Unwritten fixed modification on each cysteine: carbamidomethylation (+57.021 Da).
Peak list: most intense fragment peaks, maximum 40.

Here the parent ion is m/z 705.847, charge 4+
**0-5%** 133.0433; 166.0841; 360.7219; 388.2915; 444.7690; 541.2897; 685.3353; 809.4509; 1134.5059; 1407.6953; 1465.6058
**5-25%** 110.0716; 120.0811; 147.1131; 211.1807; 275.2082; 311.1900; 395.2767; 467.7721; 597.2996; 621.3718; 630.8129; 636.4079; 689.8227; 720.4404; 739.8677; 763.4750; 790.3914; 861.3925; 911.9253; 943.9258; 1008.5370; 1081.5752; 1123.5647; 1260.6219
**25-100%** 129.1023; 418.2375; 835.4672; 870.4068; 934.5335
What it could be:
1. [Delta:H(2)C(2)]-LVRPEVDVM[Oxidation]CTAFHDNEETFLKK | probable
Cleavages seen: 16 of 22
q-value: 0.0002
Source protein: Albumin (ALB, P02768)
Protein's organism: Homo sapiens
Observed mass: 2819.359 Da
Order not fixed by the main ion series: L1-R3, P4-E5, N16-E18, T19-F20
Fragment assignments: immonium H at 110.0716, immonium F at 120.0811, y1-H2O at 129.1023, immonium C(cam) at 133.0433, y1 at 147.1131, a2 at 211.1807, y2 at 275.2082, b5²⁺ at 311.1900, b6²⁺ at 360.7219, y3 at 388.2915, b3 at 395.2767, b7²⁺ at 418.2375, b8²⁺ at 467.7721, b9²⁺ at 541.2897, b5 at 621.3718, y10²⁺ at 630.8129, y5 at 636.4079, b6 at 720.4404, y12²⁺ at 739.8677, y13²⁺ at 790.3914, b7 at 835.4672, y14²⁺ at 870.4068, y15-CH4SO²⁺ at 911.9253, b8 at 934.5335, y15²⁺ at 943.9258, y8 at 1008.5370, b9 at 1081.5752, y9 at 1123.5647, b19-H2O²⁺ at 1134.5059, y10 at 1260.6219, y11 at 1407.6953

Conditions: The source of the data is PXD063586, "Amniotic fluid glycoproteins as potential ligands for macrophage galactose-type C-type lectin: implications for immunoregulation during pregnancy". The sample originates from Homo sapiens. Sample conditions: material: amniotic fluid. Enzymatic digestion was performed using trypsin. Data were collected on Orbitrap Exploris 480.